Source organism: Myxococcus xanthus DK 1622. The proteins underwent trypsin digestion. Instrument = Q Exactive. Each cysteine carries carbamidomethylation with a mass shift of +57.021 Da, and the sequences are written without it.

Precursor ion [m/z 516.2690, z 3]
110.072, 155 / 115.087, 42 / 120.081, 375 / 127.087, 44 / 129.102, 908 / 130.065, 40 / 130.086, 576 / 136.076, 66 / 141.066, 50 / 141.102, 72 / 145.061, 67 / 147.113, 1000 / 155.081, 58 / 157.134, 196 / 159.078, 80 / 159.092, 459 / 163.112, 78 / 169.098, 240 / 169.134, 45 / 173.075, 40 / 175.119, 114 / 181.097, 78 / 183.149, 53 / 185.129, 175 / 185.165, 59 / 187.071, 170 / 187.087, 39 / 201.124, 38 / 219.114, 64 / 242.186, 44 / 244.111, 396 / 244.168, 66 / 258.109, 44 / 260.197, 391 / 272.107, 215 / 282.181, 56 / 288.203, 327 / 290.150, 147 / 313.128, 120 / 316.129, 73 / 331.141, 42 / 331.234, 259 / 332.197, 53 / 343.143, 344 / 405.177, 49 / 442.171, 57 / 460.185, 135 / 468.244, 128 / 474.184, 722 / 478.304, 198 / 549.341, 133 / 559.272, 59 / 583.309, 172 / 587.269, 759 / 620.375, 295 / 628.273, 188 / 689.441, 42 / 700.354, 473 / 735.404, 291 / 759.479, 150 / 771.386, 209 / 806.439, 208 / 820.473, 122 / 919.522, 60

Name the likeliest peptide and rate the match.
GSWEPALADAAFALK
Match probability: 99%
Other contenders: none in contention

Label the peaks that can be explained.
y1 at 147.11 | y1-H2O at 129.10 | y1-NH3 at 130.09 | imm. W at 159.09 | y2 at 260.20 | imm. F at 120.08 | y6 at 620.38 | y7 at 735.40 | y3 at 331.23 | y8 at 806.44 | y4 at 478.30 | b6 at 628.27 | AAF internal at 290.15 | b4 at 460.19 | y5 at 549.34 | PALAD internal at 468.24 | b3-H2O at 313.13 | b2 at 145.06 | y9 at 919.52 | b4-H2O at 442.17 | PAL internal at 282.18 | FAL internal at 332.20 | DAAF internal at 405.18 | y2-H2O at 242.19 | ADA internal at 258.11 | b3 at 331.14

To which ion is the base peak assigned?
The peak at m/z 147.113 is y1: the last residue (K), charge 1+.